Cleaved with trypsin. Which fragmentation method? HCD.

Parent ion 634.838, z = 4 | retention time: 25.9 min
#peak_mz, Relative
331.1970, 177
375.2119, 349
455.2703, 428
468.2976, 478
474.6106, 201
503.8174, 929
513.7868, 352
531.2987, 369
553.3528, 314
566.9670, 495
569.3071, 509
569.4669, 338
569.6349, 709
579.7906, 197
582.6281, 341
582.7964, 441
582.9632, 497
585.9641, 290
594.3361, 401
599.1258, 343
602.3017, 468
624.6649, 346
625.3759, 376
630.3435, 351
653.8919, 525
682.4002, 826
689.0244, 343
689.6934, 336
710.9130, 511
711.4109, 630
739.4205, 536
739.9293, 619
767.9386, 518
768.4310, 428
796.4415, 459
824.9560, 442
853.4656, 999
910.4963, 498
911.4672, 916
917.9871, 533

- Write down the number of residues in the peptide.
  Length: 28 residues.

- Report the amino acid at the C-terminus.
  Lysine (K).

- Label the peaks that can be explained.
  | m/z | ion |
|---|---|
| 455.2703 | y14 3+ |
| 468.2976 | y8 2+ |
| 503.8174 | y9 2+ |
| 531.2987 | y18 3+ |
| 553.3528 | y10 2+ |
| 569.3071 | y20 3+ |
| 625.3759 | y12 2+ |
| 653.8919 | y13 2+ |
| 682.4002 | y14 2+ |
| 689.0244 | y23 3+ |
| 710.9130 | y15 2+ |
| 711.4109 | y15 2+ M+1 |
| 739.4205 | y16 2+ |
| 767.9386 | y17 2+ |
| 796.4415 | y18 2+ |
| 824.9560 | y19 2+ |
| 853.4656 | y20 2+ |
| 917.9871 | y21 2+ |

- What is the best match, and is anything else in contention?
  VASTLTEEGGGGGGGGGSVAPKPPRGRK
Est. probability: 0.99
Not ruled out: none found

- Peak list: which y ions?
  y8, y9, y10, y12, y13, y14, y15, y16, y17, y18, y19, y20, y21 and y23.